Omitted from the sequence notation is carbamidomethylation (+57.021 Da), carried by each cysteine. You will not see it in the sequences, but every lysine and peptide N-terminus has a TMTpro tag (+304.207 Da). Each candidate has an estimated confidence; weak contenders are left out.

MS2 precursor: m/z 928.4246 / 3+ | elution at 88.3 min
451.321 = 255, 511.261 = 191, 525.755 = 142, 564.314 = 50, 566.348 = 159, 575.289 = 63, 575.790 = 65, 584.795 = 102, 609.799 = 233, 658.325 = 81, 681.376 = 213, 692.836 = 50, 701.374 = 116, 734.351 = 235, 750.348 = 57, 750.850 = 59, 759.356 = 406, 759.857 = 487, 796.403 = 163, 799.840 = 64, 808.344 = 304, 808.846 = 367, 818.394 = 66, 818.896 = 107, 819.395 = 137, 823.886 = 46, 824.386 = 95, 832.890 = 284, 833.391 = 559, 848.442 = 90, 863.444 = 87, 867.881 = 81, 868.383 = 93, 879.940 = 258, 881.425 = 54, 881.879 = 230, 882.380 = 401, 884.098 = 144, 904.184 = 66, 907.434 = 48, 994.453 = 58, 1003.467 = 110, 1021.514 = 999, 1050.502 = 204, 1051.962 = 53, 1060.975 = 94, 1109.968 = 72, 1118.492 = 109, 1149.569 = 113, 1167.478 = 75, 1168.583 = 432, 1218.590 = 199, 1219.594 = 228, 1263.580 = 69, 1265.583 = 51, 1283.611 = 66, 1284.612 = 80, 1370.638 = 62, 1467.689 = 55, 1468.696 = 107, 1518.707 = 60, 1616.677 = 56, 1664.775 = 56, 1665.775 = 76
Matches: {"CVHFSDVS(+79.97)PSDFPQDDDK": "99%"}
Elemental formula: C105[13C]14H178N25[15N]4O43PS
Calculated monoisotopic mass: 2782.2443 Da
Mass error: +2.8 ppm
Explained intensity: 81%
Bonds covered: 14 of 17
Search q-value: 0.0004
Protein match: Suppressor of forked domain-containing protein (PF3D7_0526500, Q8I3K0)
Protein positions: 575-592
Taxon: Plasmodium falciparum
Order not shown by the fragments: C1-V2, S5-D6, P13-Q14
Interpreted peaks: y1 at 451.321; y6(2+) at 511.261; b6(2+) at 525.755; b2 at 564.314; y2 at 566.348; b7(2+) at 575.289; y7-H2O(2+) at 575.790; y7(2+) at 584.795; b8-H3PO4(2+) at 609.799; b9-H3PO4(2+) at 658.325; y3 at 681.376; b3 at 701.374; y10(2+) at 734.351; b11-H3PO4(2+) at 759.356; b11-H3PO4(2+) 13C at 759.857; y4 at 796.403; b11(2+) at 808.344; y11-H2O(2+) at 808.846; y12-H3PO4(2+) at 818.394; y12-H3PO4(2+) 13C at 818.896; y12-H3PO4(2+) 13C2 at 819.395; b12-H3PO4(2+) at 832.890; b12-H3PO4(2+) 13C at 833.391; b4 at 848.442; b13-H3PO4(2+) at 881.425; b12(2+) at 881.879; b12(2+) 13C at 882.380; y5-NH3 at 907.434; y6 at 1021.514; b6 at 1050.502; b7 at 1149.569; y7 at 1168.583; b8-H3PO4 at 1218.590; b8-H3PO4 13C at 1219.594; y8 at 1283.611; y8 13C at 1284.612; y9 at 1370.638; y10 at 1467.689; y11-H2O at 1616.677; b12-H3PO4 at 1664.775; b12-H3PO4 13C at 1665.775

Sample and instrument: In terms of species, the sample is from Plasmodium falciparum 3D7. Recorded for this sample: strain: 3D7; material: schizonts; treatment: compound 2 for 2 h then washout for 15 min; extract: phosphopeptides (SMOAC TiO2 and Fe-NTA), high pH reversed-phase fraction; tmt mix: PKG-GFP control, pkg T695A and pkg T695E lines (rapamycin treated), 3 biological x 2 technical replicates; fraction: 4. Proteolysis: trypsin. Spectra were recorded on Orbitrap Eclipse using CID fragmentation.